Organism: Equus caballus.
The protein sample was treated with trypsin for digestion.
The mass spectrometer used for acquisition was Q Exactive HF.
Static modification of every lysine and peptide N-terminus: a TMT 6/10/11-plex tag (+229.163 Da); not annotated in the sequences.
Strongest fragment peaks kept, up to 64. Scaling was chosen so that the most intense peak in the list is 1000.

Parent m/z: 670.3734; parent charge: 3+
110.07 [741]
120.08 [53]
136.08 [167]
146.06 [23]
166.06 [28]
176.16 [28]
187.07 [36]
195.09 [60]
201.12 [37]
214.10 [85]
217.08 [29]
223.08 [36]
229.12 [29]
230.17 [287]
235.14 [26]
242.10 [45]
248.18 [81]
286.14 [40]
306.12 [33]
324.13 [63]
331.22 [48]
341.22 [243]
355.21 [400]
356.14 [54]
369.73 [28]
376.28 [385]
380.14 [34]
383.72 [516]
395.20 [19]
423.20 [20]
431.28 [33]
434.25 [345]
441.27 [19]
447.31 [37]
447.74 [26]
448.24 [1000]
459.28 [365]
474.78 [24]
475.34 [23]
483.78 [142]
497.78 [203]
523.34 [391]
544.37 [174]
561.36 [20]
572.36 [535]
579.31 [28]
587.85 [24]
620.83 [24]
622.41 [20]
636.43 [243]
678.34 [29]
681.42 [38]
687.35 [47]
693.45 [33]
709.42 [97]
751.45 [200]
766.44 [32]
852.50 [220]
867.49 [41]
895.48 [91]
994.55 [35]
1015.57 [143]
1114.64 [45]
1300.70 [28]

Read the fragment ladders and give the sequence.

Neutral precursor mass: 2008.098 Da, from m/z 670.3734 at charge 3+.

y ions: C-terminus first, starting mass water plus a proton (19.018):
y1 376.28: +357.26 = K(+229.16)
y2 523.34: +147.06 = F
y3 636.43: +113.09 = L/I
y4 751.45: +115.02 = D
y5 852.50: +101.05 = T
y6 1015.57: +163.07 = Y
y7 1114.64: +99.07 = V
y ion 1300.70: +186.06 = a gap (could be W, or A + D, or E + G, in either order)
End of the y ladder to MH+: 708.41 = residues not identified by this step

b series (read from the N-terminus; start 1.007, a proton):
b1 331.22: +330.21 = T with the terminal +229.16
b2 459.28: +128.06 = Q
b3 572.36: +113.08 = L/I
b4 709.42: +137.06 = H
b5 766.44: +57.02 = G
b6 895.48: +129.04 = E
b7 994.55: +99.07 = V

Result: TQIHGEVYTDLFK, 2008.104 Da (calculated). The steps do not tell L from I, so the letters chosen there are not shown by the ladders.

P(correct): 99%
Fragment ions: immonium H at 110.07 | immonium F at 120.08 | immonium Y at 136.08 | GE internal at 187.07 | HG internal at 195.09 | EV-CO internal at 201.12 | TD internal at 217.08 | EV internal at 229.12 | cleaved tag at 230.17 | GEV internal at 286.14 | HGE-H2O internal at 306.12 | HGE internal at 324.13 | b1 at 331.22 | b4++ at 355.21 | y1 at 376.28 | YTD internal at 380.14 | b5++ at 383.72 | HGEV internal at 423.20 | a2 at 431.28 | b2-H2O at 441.27 | b6++ at 448.24 | b2 at 459.28 | b7++ at 497.78 | y2 at 523.34 | a3 at 544.37 | b3 at 572.36 | b8++ at 579.31 | b9-H2O++ at 620.83 | y3 at 636.43 | b10-H2O++ at 678.34 | a4 at 681.42 | b10++ at 687.35 | b4 at 709.42 | y4 at 751.45 | b5 at 766.44 | y5 at 852.50 | a6 at 867.49 | b6 at 895.48 | b7 at 994.55 | y6 at 1015.57 | y7 at 1114.64 | y9 at 1300.70